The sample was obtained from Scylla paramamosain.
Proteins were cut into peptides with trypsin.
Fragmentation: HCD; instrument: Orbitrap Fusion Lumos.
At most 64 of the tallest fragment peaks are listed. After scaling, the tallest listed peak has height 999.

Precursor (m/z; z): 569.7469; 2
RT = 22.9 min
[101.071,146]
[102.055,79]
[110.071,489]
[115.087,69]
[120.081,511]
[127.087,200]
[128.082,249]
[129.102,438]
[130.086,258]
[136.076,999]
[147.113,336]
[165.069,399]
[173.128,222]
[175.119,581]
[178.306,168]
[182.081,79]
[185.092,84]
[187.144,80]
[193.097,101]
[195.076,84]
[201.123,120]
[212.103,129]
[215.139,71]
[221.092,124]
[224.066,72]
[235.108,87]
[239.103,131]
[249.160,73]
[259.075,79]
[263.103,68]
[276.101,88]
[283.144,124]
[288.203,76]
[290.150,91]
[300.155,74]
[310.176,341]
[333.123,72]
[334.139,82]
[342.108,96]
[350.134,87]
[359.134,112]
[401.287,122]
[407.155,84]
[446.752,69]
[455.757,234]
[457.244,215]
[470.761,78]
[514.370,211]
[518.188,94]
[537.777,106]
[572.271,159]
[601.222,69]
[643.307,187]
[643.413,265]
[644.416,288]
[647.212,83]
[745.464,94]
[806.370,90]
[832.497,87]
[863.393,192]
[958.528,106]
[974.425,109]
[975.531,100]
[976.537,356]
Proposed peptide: M(+15.99)QGYADFYK
Match confidence: confident, 99%
Also possible: none
Error: -0.7 ppm | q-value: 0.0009 | Source protein: Mitochondrial cytochrome c oxidase subunit VIc/VIIs domain-containing protein (O3P69_009246, A0AAW0TAD9) | Position in protein: 77-85 | Taxon: Scylla paramamosain | Neutral mass: 1137.479 Da | Order taken from the database: M1-Q2
Peak assignments: 136.08 [Y immonium], 120.08 [F immonium], 129.10 [y1-H2O], 310.18 [y2], 147.11 [y1], 130.09 [y1-NH3], 457.24 [y3], 863.39 [y7], 643.31 [y5], 572.27 [y4], 101.07 [Q immonium], 212.10 [b2-CH4SO], 974.43 [y8-NH3], 806.37 [y6], 276.10 [b2], 350.13 [internal YAD], 407.16 [internal GYAD], 334.14 [internal ADF], 259.08 [b2-NH3], 333.12 [b3]